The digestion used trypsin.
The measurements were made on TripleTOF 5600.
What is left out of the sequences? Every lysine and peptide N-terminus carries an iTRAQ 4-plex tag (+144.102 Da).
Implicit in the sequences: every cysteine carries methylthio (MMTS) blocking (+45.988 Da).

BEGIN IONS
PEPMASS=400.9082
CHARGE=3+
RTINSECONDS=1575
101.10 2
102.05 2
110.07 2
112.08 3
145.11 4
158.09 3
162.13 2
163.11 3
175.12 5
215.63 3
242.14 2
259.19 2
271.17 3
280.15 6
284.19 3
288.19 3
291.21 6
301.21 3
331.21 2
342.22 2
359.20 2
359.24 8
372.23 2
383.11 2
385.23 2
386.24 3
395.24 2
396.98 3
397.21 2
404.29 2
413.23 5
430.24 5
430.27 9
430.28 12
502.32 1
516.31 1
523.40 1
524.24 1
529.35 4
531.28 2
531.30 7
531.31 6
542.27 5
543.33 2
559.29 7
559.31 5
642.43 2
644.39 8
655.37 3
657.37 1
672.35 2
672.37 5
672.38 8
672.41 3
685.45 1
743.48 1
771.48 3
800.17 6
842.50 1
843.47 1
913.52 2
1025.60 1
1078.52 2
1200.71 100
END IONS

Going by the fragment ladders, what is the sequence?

In neutral form, the 3+ precursor at m/z 400.9082 has a mass of 1199.703 Da.

Start at 19.018 (water plus a proton) and follow the y series from the C-terminus:
y1 175.12: +156.10 = R
y3 359.24: +184.12 = a mass that would fit A + L/I
y4 430.28: +71.04 = A
y5 529.35: +99.07 = V
y6 642.43: +113.08 = L/I
y7 771.48: +129.05 = E
From the end of the y ladder to the whole peptide (MH+): 429.23 = a mass that would fit E + R, or V + W, after taking off the terminal +144.10

Stepping through the b ions from the N-terminus, beginning from a proton (1.007):
b1 301.21: +300.20 = R with the terminal +144.10
b3 559.29: +258.08 = tentatively E + E
b4 672.38: +113.09 = L/I
b6 842.50: +170.12 = a mass that would fit A + V, or G + L/I
b7 913.52: +71.02 = A
Remaining mass between the last b ion and MH+ - H2O: 269.18 = a mass that would fit L/I + R

b 301.21 plus y 771.48 differs from the neutral mass plus two protons by 129.03 = E
b 913.52 plus y 175.12 differs from the neutral mass plus two protons by 113.08 = L/I

REELVAAIR, calculated mass 1199.711 Da, is the peptide that was matched. These steps cannot tell L from I.

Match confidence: 0.99
Ion assignments:
ion	m/z
y1	175.12
b2++	215.63
b3++	280.15
b1	301.21
y3-NH3	342.22
y3	359.24
y7++	386.24
precursor-NH3+++	395.24
b2-NH3	413.23
y4	430.28
y5	529.35
a3	531.30
b3-NH3	542.27
b3	559.29
y6	642.43
b4	672.38
y7	771.48
b6	842.50
b7	913.52